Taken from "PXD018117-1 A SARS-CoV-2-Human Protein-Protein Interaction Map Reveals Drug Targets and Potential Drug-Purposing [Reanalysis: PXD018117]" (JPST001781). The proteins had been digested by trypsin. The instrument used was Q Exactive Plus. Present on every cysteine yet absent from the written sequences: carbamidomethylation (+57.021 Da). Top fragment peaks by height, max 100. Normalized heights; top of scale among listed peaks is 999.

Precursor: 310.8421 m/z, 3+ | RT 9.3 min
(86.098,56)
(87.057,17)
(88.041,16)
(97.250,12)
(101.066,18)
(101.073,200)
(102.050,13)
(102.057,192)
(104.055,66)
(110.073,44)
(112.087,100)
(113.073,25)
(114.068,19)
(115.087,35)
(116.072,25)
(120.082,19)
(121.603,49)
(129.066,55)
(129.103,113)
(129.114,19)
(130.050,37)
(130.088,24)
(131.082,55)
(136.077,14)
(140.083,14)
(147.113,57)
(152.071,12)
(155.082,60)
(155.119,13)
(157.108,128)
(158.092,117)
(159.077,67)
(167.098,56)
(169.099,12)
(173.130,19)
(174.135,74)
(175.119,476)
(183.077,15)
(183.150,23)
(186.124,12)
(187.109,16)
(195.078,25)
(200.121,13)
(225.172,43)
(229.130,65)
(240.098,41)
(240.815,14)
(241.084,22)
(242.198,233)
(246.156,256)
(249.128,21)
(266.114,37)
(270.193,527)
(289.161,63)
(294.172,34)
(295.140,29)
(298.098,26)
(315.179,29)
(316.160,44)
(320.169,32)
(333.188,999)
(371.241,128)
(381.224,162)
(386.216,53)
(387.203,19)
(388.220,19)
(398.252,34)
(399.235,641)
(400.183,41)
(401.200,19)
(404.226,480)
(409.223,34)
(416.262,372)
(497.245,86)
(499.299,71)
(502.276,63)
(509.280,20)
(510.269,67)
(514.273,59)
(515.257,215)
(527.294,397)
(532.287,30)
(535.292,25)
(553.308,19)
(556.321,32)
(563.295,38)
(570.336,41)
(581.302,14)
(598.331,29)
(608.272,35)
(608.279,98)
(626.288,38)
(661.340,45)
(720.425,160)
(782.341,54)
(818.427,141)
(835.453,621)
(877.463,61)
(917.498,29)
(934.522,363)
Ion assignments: imm. L/I = 86.10 | imm. R-NH3 = 112.09 | a1+ = 129.11 | int. AS-CO = 131.08 | y1-H2O+ = 157.11 | y1-NH3+ = 158.09 | int. AS = 159.08 | y3++ = 167.10 | y1+ = 175.12 | b3++ = 200.12 | y2-NH3+ = 229.13 | a2+ = 242.20 | y2+ = 246.16 | b2+ = 270.19 | y3-H2O+ = 315.18 | y3-NH3+ = 316.16 | y3+ = 333.19 | a3+ = 371.24 | b3-H2O+ = 381.22 | y4-H2O+ = 386.22 | y4-NH3+ = 387.20 | b3+ = 399.24 | y4+ = 404.23 | a4+ = 499.30 | b4-H2O+ = 509.28 | b4-NH3+ = 510.27 | y5-H2O+ = 514.27 | y5-NH3+ = 515.26 | b4+ = 527.29 | y5+ = 532.29 | a5+ = 570.34 | b5-NH3+ = 581.30 | b5+ = 598.33
Proposed sequence: RIEQASAR
Estimated probability: 0.99
Molecular formula: C37H67N15O13
Monoisotopic mass: 929.5043 Da
Intensity explained: 58%
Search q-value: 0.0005